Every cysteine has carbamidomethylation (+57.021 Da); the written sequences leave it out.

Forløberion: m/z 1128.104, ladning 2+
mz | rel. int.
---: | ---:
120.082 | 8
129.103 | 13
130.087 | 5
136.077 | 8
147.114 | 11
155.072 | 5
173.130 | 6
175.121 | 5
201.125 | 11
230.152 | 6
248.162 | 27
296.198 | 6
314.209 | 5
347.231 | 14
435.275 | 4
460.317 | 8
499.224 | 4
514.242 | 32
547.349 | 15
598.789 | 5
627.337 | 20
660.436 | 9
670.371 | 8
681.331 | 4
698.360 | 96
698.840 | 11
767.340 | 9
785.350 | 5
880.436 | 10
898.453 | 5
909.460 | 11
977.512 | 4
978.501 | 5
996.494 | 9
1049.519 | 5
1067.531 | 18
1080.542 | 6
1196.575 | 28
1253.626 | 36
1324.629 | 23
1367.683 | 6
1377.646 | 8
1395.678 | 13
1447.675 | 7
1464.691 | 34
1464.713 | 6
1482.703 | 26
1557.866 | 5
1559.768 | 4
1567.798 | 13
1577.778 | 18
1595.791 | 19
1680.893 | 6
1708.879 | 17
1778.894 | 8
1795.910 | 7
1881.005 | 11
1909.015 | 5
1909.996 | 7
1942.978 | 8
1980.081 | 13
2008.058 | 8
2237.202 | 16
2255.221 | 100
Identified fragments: y1-H2O (129.103) | y1-NH3 (130.087) | y1 (147.114) | internal SI-CO (173.130) | internal SI (201.125) | y2-H2O (230.152) | y2 (248.162) | internal SIL-H2O (296.198) | internal SIL (314.209) | y3 (347.231) | y4 (460.317) | b4 (514.242) | y5 (547.349) | b11++ (598.789) | y6 (660.436) | a6 (670.371) | b6-NH3 (681.331) | b6 (698.360) | b17++ (898.453) | b8 (909.460) | b9 (996.494) | b10-H2O (1049.519) | b10 (1067.531) | b11 (1196.575) | b12 (1324.629) | a13 (1367.683) | b13-H2O (1377.646) | b13 (1395.678) | b14-H2O (1464.691) | b14 (1482.703) | y15 (1557.866) | a15 (1567.798) | b15-H2O (1577.778) | b15 (1595.791) | b16 (1708.879) | b17-NH3 (1778.894) | b17 (1795.910) | b19 (2008.058) | p (2255.221)
Potential peptides:
* RNQDLAPNSAEQASILSLVTK (secure)
PTMs: none
Chemical formula: C95H163N29O34
Calculated mass: 2254.1917 Da
Explained intensity: 75%
Protein match: Interleukin enhancer-binding factor 2 (ILF2, Q12905)
Residues: 60-80
Order taken from the database: R1-D4, L5-A6, P7-N8

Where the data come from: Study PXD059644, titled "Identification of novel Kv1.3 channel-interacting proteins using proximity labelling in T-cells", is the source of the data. The sample was taken from Homo sapiens. Proximity-labelling proteomics to find proteins interacting with the Kv1.3 potassium channel in Jurkat T cells. TurboID was fused to the N or C terminus of Kv1.3, or to a C-terminal fusion lacking the PDZ-binding motif, and stably expressed. Biotinylated proteins (streptavidin pull-down) and whole-cell proteomes were compared with untransduced control cells (n=3 per group). The sample: strain: Jurkat clone E6-1; material: cells; medium: RPMI-1640 with 10% FBS. Digest: trypsin. Data were collected on Q Exactive. The peak lists were processed by MaxQuant, which moves fragments of known charge to their 1+ m/z.